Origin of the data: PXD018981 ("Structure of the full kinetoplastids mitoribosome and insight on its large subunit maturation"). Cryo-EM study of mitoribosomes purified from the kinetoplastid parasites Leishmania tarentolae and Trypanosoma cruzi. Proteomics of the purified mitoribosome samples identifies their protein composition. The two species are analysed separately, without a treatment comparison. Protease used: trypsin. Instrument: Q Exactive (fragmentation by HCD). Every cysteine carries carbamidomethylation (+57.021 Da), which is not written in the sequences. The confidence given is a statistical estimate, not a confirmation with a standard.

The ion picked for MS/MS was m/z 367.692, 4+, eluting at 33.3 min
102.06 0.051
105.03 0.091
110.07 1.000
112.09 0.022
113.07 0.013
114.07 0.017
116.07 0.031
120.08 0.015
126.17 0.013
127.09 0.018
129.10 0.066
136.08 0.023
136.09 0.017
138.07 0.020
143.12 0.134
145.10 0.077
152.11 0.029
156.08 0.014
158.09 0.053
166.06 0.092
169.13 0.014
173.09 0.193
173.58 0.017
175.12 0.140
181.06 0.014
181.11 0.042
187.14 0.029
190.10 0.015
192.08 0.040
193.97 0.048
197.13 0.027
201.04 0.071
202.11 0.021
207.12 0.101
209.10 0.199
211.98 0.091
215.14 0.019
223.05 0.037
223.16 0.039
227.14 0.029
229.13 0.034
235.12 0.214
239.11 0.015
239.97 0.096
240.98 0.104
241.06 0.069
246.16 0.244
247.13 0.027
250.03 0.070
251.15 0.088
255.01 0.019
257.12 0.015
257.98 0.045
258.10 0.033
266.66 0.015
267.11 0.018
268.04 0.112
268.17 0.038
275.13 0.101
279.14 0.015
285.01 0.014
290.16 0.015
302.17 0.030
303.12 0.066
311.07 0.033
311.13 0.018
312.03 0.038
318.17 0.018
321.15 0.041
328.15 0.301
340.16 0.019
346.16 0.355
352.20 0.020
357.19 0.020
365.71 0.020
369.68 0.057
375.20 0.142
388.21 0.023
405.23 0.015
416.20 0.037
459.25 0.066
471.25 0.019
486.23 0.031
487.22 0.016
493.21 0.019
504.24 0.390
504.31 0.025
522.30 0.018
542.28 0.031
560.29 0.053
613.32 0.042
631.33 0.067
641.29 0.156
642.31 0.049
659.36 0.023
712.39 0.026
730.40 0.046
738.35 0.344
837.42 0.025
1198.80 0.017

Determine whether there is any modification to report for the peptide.
The answer is no.

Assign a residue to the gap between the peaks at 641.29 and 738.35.
The two peaks differ by 97.06; this matches proline (P), residue mass 97.05.

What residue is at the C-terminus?
Arginine (R)

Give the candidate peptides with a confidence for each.
AHHLTAVPHEEAR
Match probability: 99%

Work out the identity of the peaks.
[(102.06, "imm(E)"), (110.07, "imm(H)"), (112.09, "imm(R-NH3)"), (145.10, "int TA-CO"), (158.09, "y(1)-NH3"), (169.13, "int VP-CO"), (173.09, "int TA"), (173.58, "b(3)²⁺"), (175.12, "y(1)"), (181.11, "a(2)"), (187.14, "int LT-CO"), (197.13, "int VP"), (207.12, "int PH-CO"), (209.10, "b(2)"), (215.14, "int LT"), (223.16, "int HL-CO"), (229.13, "y(2)-NH3"), (235.12, "int PH"), (239.11, "int HE-CO"), (246.16, "y(2)"), (247.13, "int HH-CO"), (251.15, "int HL"), (267.11, "int HE"), (268.17, "int AVP"), (275.13, "int HH"), (318.17, "a(3)"), (321.15, "y(5)²⁺"), (328.15, "b(3)-H2O"), (346.16, "b(3)"), (352.20, "int HLT"), (357.19, "y(3)-H2O"), (365.71, "b(7)²⁺"), (369.68, "y(6)²⁺"), (375.20, "y(3)"), (388.21, "int HHL"), (459.25, "b(4)"), (486.23, "y(4)-H2O"), (487.22, "y(4)-NH3"), (504.24, "y(4)"), (542.28, "b(5)-H2O"), (560.29, "b(5)"), (613.32, "b(6)-H2O"), (631.33, "b(6)"), (641.29, "y(5)"), (712.39, "b(7)-H2O"), (730.40, "b(7)"), (738.35, "y(6)"), (837.42, "y(7)")]

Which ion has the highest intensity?
The ion at m/z 110.07 is imm(H), corresponding to the immonium ion of histidine.

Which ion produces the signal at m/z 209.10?
That peak, m/z 209.10, is b(2): the first 2 residues (AH), charge 1+.

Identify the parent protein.
LIM zinc-binding domain-containing protein (LtaPh_3003400, A0A640KMA2, Leishmania tarentolae), residues 73 to 85.

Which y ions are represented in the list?
y1, y2, y3, y4, y5, y6 and y7.